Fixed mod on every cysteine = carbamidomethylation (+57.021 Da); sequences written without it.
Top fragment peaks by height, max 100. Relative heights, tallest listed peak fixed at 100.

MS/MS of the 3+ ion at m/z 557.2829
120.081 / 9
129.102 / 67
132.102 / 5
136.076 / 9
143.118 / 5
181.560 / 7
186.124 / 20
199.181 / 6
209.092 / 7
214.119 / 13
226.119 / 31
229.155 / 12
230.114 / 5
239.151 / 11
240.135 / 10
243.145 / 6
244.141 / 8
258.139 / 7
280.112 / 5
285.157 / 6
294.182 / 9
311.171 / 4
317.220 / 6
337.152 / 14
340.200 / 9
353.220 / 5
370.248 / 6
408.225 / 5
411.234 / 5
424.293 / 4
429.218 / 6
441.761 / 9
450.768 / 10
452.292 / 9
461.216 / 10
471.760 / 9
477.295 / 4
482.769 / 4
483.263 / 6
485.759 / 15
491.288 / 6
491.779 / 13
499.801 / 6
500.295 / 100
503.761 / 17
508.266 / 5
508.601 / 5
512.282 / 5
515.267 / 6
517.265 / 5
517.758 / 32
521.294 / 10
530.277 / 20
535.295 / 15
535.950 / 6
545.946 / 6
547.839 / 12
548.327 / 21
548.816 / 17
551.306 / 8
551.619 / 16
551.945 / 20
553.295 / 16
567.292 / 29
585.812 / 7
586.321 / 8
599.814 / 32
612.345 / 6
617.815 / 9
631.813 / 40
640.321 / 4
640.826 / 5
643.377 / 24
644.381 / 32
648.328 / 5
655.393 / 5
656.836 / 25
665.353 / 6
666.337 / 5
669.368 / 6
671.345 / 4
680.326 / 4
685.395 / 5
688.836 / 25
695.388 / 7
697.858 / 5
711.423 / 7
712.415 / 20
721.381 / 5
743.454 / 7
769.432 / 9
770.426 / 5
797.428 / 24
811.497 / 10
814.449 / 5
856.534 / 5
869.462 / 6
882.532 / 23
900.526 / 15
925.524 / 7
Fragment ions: 120.081 [immonium F], 244.141 [b(2)], 258.139 [b(4)(2+)], 294.182 [y(2)], 408.225 [y(3)], 461.216 [b(8)(2+)], 515.267 [b(4)], 517.758 [b(9)(2+)], 535.950 [prec-CH4SO(3+)], 567.292 [b(10)(2+)], 631.813 [b(11)(2+)], 680.326 [b(12)-NH3(2+)], 688.836 [b(12)(2+)]
Candidate peptides:
#1 RSRDM(ox)TTGIVENKF | 0.99
Modifications: oxidation on M5; Formula: C69H116N22O24S; Precursor mass error: +0.9 ppm; Taxon: Homo sapiens; Precursor neutral mass: 1668.827 Da

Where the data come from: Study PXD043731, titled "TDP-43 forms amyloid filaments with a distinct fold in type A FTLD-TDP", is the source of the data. The specimen is from Homo sapiens. Protease: chymotrypsin. Spectra were recorded on Orbitrap Eclipse using HCD fragmentation.